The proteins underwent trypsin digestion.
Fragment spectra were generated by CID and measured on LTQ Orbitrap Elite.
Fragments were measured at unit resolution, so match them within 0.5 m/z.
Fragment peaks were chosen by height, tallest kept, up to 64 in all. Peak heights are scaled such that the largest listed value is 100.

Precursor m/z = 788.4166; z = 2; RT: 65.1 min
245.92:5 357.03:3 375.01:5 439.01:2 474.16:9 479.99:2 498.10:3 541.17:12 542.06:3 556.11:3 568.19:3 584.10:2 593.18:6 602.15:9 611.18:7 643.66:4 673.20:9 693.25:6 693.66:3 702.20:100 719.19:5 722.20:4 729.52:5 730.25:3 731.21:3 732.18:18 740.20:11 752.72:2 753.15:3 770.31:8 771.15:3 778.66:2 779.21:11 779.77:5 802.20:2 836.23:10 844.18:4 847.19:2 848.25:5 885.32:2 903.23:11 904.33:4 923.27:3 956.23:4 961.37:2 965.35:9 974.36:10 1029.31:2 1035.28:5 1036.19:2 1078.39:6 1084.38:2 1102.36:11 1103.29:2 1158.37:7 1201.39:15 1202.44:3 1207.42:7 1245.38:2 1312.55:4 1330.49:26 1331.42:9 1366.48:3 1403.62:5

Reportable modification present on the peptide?
No modifications to list.

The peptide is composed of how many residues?
A total of 14 residues.

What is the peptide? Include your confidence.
{"ATPVELEYAQVEKV": "very high, 99%"}

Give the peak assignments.
y(12)++ at 702.20, b(12) at 1330.49, b(11) at 1201.39, b(7) at 740.20, b(10) at 1102.36, prec-H2O++ at 779.21, b(8) at 903.23, y(7) at 836.23, b(9) at 974.36, b(12) iso1 at 1331.42, y(4) at 474.16, y(5) at 602.15, y(8) at 965.35, y(6) at 673.20, b(6) at 611.18, y(10) at 1207.42, b(6)-H2O at 593.18, y(9) at 1078.39, y(3) at 375.01, y(12) at 1403.62, y(2) at 245.92, b(12)-H2O at 1312.55, b(7)-H2O at 722.20, b(9)-H2O at 956.23, b(8) iso1 at 904.33, b(5) at 498.10, b(11) iso1 at 1202.44, y(3)-H2O at 357.03, b(10)-H2O at 1084.38, b(5)-H2O at 479.99, y(5)-H2O at 584.10, b(10) iso1 at 1103.29, b(8)-H2O at 885.32, y(13)++ at 752.72